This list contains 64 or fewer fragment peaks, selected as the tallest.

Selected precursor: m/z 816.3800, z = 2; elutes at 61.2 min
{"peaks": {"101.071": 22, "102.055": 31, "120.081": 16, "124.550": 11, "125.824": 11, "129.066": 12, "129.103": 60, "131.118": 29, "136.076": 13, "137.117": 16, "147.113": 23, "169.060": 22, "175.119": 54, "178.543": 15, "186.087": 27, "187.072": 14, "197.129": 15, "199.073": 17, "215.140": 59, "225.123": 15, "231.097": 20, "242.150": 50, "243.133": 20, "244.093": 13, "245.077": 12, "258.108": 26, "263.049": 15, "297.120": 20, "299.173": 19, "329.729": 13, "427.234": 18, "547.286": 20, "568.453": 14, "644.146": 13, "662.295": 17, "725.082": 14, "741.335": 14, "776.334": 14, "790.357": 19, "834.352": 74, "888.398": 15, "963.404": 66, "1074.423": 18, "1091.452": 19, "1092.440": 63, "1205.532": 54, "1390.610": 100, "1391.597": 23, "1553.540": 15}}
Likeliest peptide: LQGQLEQ(deam)GDDTAAER
Assignment confidence: confident, 99%
Modified residues: deamidation on Q7; Chemical formula: C65H106N20O29; Monoisotopic mass: 1630.7435 Da; Bonds covered: 8 of 14; Source protein: ATP-binding cassette sub-family F member 1 (ABCF1, Q8NE71); Neutral mass: 1630.745 Da
Explained peaks:
175.119 → y(1)
547.286 → y(5)
834.352 → y(8)
963.404 → y(9)
1092.440 → y(10)
1205.532 → y(11)
1390.610 → y(13)
242.150 → b(2)
299.173 → b(3)
427.234 → b(4)
225.123 → b(2)-NH3
186.087 → int(QG)
187.072 → int(Q(deam)G)
215.140 → int(LE-CO)
243.133 → int(LE)
101.071 → Q immonium
102.055 → E immonium

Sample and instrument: Species: Homo sapiens. Digestion of the proteins employed trypsin. The peptide ions were fragmented by HCD.